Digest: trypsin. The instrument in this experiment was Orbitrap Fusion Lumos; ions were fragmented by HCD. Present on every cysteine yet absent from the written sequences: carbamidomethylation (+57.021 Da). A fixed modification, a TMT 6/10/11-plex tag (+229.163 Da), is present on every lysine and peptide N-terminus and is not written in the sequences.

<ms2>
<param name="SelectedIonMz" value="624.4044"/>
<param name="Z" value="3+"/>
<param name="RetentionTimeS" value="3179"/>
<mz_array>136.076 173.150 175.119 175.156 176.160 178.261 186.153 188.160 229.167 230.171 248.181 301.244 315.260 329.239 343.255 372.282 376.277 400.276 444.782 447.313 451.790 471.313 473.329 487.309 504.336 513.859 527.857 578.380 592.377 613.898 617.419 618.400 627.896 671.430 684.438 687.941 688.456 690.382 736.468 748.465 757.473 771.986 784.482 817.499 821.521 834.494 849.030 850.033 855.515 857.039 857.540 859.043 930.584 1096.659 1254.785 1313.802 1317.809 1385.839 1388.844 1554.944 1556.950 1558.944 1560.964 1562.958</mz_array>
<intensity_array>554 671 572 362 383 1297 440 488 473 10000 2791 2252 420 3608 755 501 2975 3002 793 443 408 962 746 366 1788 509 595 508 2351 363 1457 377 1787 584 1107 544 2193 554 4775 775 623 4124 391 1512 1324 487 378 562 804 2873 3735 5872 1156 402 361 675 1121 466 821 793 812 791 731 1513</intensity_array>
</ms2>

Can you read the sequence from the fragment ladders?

Neutral mass 1870.191 Da (precursor m/z 624.4044, 3+).

In the y series, reading runs from the C-terminus and begins at water plus a proton (19.018):
y1 376.277: +357.259 = K(+229.16)
y2 504.336: +128.059 = Q
y3 617.419: +113.083 = L/I
y4 688.456: +71.037 = A
y5 817.499: +129.043 = E
y6 930.584: +113.085 = L/I
Remaining mass between the last y ion and MH+: 940.61 = a stretch that the mass alone does not identify

b series read N-terminus first; origin at a proton (1.007):
b1 329.239: +328.232 = V with the terminal +229.16
b2 400.276: +71.037 = A
b? 1254.785: +854.509 = a stretch that the mass alone does not identify
MH+ minus water minus the last b ion: 598.40 = a stretch that the mass alone does not identify

Between the cleavages of b 400.276 and y 930.584, by the precursor mass: 541.35 = a stretch that the mass alone does not identify

These steps get as far as VA(541.35 Da)LEALQK, leaving the gaps open. Each L may be isoleucine.

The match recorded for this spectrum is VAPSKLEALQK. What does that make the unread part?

541.35 = PSK(tmt) (calculated 541.343)
The whole peptide comes to 1870.186 Da, against 1870.191 measured.

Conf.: 0.99
Matched peaks: whole tag at 230.17, y9^2 at 736.47, y10^2 at 771.99, b1 at 329.24, b2 at 400.28, y1 at 376.28, b7^2 at 592.38, a1 at 301.24, y4 at 688.46, y2 at 504.34, b8^2 at 627.90, y5 at 817.50, y3 at 617.42, y6 at 930.58, b9^2 at 684.44, b5^2 at 471.31, internal PSKLEA at 855.52, b10^2 at 748.47, b6^2 at 527.86, y4-NH3 at 671.43, y8^2 at 687.94, a2 at 372.28, internal PSKLE at 784.48, precursor-H2O^3 at 618.40, y2-NH3 at 487.31, b8 at 1254.79